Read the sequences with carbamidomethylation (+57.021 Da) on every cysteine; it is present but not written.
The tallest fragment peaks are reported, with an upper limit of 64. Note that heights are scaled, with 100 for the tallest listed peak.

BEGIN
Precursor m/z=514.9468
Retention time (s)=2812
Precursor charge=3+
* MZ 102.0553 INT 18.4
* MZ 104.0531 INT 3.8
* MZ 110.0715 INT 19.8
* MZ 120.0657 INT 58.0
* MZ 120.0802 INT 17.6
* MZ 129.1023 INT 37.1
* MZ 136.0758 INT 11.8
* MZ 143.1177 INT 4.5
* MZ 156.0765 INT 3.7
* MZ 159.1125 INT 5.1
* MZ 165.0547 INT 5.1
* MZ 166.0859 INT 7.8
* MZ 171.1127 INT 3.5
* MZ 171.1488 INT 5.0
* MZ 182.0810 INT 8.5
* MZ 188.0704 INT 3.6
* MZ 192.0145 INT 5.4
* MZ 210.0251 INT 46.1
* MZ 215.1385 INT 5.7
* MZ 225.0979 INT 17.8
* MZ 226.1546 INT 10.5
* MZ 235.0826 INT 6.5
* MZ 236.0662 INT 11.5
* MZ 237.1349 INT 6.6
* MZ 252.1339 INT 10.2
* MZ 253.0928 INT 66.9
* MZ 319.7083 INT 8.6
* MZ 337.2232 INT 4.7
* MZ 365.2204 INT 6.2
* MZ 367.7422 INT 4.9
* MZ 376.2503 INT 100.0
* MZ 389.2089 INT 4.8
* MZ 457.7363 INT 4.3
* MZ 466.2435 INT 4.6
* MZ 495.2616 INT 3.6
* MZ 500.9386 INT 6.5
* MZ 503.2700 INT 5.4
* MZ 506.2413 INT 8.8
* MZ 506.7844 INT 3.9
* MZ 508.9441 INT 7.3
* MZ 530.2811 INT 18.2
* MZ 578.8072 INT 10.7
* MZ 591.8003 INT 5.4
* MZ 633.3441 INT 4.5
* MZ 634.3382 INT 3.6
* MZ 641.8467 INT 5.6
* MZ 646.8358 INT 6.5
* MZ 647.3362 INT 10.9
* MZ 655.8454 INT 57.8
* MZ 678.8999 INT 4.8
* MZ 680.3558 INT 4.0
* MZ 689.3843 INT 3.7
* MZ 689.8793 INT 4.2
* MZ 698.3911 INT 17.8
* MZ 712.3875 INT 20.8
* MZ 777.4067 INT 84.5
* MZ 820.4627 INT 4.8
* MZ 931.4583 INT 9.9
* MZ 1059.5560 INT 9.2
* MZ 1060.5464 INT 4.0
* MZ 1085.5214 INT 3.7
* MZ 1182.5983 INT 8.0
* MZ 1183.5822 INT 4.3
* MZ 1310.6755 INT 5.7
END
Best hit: KPTYQDRVAPPGLT (very likely)
Monoisotopic mass: 1541.8202 Da; Mass error: -1.0 ppm; Explained intensity: 30%; Backbone bonds with an ion: 5 of 13; Protein: Sodium/potassium-transporting ATPase subunit beta-1 (ATP1B1, P05026); Protein positions: 65-78; Neutral mass: 1541.819 Da; Order not shown by the fragments: K1-P2, T3-A9, P11-G12
Peak annotations:
mz,ion
102.0553,y1-H2O
120.0657,y1
136.0758,Imm-Y
215.1385,y2-H2O
226.1546,b2
252.1339,internal PPG
365.2204,internal VAPP
508.9441,precursor-H2O+++
530.2811,b9++
578.8072,b10++
646.8358,b12-H2O++
647.3362,b12-NH3++
655.8454,b12++
712.3875,b13++
1059.5560,b9
1310.6755,b12

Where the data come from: The sample material stems from Homo sapiens. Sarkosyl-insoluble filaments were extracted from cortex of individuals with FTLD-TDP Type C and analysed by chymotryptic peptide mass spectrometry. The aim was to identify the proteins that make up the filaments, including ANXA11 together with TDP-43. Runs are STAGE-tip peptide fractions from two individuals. Peptides were generated by digestion with chymotrypsin. Instrument: Q Exactive Plus, HCD.